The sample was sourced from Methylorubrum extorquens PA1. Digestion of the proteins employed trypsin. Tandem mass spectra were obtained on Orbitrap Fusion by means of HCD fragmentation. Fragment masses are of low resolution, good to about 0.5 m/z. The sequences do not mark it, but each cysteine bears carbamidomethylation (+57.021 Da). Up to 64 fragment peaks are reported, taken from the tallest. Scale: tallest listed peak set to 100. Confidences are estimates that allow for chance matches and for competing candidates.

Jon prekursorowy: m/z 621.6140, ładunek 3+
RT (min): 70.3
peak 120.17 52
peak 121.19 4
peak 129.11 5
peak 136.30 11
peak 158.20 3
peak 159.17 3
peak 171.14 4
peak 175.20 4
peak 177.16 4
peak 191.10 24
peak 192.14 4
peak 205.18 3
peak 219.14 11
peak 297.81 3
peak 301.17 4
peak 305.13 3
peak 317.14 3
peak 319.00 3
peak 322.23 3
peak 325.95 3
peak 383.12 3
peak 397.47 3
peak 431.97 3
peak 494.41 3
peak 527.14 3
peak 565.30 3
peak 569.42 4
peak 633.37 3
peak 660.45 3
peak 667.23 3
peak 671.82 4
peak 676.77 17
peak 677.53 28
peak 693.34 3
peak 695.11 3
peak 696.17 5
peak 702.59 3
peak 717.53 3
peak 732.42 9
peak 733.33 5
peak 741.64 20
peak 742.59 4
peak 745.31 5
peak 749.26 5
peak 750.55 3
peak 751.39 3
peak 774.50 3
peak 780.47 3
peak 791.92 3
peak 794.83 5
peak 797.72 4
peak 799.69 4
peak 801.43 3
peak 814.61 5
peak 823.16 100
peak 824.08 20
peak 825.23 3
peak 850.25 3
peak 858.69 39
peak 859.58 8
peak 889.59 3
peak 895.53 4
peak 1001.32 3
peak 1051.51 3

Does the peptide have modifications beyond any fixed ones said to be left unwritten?
No, none to report.

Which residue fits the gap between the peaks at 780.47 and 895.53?
gap=115.06; residue=aspartate (D); residue mass=115.03

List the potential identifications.
FAYEWRDDSGQWFR 99%

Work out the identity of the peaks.
175.20: y1
322.23: y2
693.34: y5
780.47: y6
895.53: y7
676.77: y10++
741.64: y11++
823.16: y12++
858.69: y13++
219.14: b2
158.20: y1-NH3
732.42: y11-H2O++
191.10: a2
120.17: imm. F
136.30: imm. Y
159.17: imm. W

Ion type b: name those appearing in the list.
b2.

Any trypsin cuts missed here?
It contains 1, located after R6.

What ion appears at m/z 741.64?
m/z 741.64, ion y11++, the last 11 residues (EWRDDSGQWFR), charge 2+.